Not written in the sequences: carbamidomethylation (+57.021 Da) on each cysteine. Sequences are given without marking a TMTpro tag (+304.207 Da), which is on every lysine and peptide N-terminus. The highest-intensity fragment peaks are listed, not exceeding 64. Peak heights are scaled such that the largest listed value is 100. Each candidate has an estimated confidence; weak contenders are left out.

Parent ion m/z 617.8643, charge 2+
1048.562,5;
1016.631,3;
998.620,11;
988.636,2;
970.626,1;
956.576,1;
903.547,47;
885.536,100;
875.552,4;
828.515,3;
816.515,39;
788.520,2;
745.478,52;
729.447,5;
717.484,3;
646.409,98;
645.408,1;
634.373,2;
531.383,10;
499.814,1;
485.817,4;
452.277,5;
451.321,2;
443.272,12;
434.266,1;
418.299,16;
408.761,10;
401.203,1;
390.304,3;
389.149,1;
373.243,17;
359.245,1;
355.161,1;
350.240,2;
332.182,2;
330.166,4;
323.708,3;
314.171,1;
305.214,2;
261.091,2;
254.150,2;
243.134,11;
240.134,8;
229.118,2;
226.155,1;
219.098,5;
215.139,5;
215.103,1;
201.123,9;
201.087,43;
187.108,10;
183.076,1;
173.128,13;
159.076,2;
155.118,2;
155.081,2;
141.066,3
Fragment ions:
141.066 → AS-H2O internal
159.076 → AS internal
173.128 → SL-CO internal
187.108 → DV-CO internal
201.087 → y2-H2O
201.123 → SL internal
215.103 → DV internal
215.139 → LE-CO internal
219.098 → y2
229.118 → LD internal
243.134 → LE internal
305.214 → tag ion
314.171 → y3-H2O
330.166 → SLE internal
332.182 → y3
390.304 → a1
401.203 → y4-H2O
418.299 → b1
531.383 → b2
646.409 → b3
717.484 → a4
745.478 → b4
788.520 → a5
816.515 → b5
875.552 → a6
885.536 → b6-H2O
903.547 → b6
988.636 → a7
998.620 → b7-H2O
1016.631 → b7
Match: ILDVASLEA
ID confidence: very strong, 99%
Alternatives: n/a
PTMs: only the fixed ones
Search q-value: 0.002
Source protein: Stalled ribosome sensor GCN1 (Gcn1, E9PVA8)
Residues: 2635-2643
Taxon: Mus musculus
Measured neutral mass: 1233.714 Da
Cleavage: one end was not made by the enzyme

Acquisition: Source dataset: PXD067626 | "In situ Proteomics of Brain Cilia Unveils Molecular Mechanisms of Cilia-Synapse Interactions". This sample is of Mus musculus origin. Enzyme: trypsin. The method of fragmentation was HCD.